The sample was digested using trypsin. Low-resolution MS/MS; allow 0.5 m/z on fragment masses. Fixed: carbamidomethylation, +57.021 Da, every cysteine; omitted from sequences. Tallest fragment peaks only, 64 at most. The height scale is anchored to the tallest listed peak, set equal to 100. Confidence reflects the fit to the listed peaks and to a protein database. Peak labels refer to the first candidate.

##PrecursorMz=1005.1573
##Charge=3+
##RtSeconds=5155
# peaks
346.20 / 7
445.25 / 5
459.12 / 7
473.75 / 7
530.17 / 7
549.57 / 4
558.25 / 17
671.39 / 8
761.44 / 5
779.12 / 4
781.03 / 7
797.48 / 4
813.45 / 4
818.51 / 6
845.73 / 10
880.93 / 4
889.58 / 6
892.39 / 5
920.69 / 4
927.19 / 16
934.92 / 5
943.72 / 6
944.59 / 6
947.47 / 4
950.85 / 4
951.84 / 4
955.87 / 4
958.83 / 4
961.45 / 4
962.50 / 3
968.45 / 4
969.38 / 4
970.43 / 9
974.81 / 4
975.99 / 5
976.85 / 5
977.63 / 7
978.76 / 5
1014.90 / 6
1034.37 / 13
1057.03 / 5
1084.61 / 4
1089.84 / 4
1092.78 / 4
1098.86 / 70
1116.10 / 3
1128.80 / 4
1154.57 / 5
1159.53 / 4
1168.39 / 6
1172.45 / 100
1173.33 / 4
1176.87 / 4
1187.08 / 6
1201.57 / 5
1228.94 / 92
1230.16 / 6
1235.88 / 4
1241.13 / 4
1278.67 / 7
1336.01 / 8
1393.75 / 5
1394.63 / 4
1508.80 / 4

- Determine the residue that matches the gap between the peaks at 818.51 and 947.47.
  Here the gap is 128.96, a match for glutamate (E) with its residue mass of 129.04.

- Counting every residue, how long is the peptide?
  Its length is 26 residues.

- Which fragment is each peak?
  y7 761.44, y8 +K 889.58, y14^2 781.03, y15^2 +E 845.73, y16^2 +Y 927.19, y19^2 +EDV 1098.86, y20^2 +F 1172.45, y21^2 +L 1228.94, y23^2 +DV 1336.01, b4 459.12, b5 +V 558.25, b6 +L 671.39, b7 +F 818.51, b8 +E 947.47, y18^2 or b17^2 1034.37

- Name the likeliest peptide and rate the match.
  #1 (ac)-ADDDVLFEDVYELCEVIGKGPFSVVR [very strong, 99%]